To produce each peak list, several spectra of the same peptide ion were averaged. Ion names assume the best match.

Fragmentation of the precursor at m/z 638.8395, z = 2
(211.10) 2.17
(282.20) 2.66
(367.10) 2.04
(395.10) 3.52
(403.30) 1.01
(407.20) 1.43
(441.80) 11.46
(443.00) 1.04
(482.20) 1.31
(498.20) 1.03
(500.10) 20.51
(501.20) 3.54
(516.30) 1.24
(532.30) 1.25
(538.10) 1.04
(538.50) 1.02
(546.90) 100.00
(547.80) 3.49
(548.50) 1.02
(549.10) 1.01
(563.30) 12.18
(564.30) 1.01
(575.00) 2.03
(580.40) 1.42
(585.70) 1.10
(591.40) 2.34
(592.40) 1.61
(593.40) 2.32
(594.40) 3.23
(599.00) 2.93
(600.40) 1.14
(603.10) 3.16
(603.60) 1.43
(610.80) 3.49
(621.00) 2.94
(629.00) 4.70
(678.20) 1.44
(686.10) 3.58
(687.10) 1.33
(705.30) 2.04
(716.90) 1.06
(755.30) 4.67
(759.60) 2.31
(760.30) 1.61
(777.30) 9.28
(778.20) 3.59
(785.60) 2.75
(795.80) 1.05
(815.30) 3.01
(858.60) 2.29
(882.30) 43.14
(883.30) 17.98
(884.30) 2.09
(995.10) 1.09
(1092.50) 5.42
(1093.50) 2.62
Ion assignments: 500.10 [y4], 599.00 [y5 +V], 686.10 [y6 +S], 882.30 [y8 +PV], 441.80 [y8^2], 1092.50 [y10 +PL], 546.90 [y10^2], 282.20 [b3 +ALP], 395.10 [b4 +L], 591.40 [b6 +PV], 777.30 [b8 +SV], 367.10 [a4], 563.30 [a6], 501.20 [y4 M+1], 687.10 [y6 M+1], 778.20 [b8 M+1], 883.30 [y8 M+1], 1093.50 [y10 M+1]
Candidate sequences:
1. ALPLPVSVPSHC[Carbamidomethyl] (99%)
PTMs: carbamidomethylation on C12; Chemical formula: C57H93N15O16S; Explained intensity: 77%; Backbone bonds with an ion: 6 of 11; Order taken from the database: A1-L2, P5-V6, P9-C12

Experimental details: Organism of origin: Escherichia coli. Fragmentation used: CID. The fragment scans are low resolution (about ±0.5 m/z).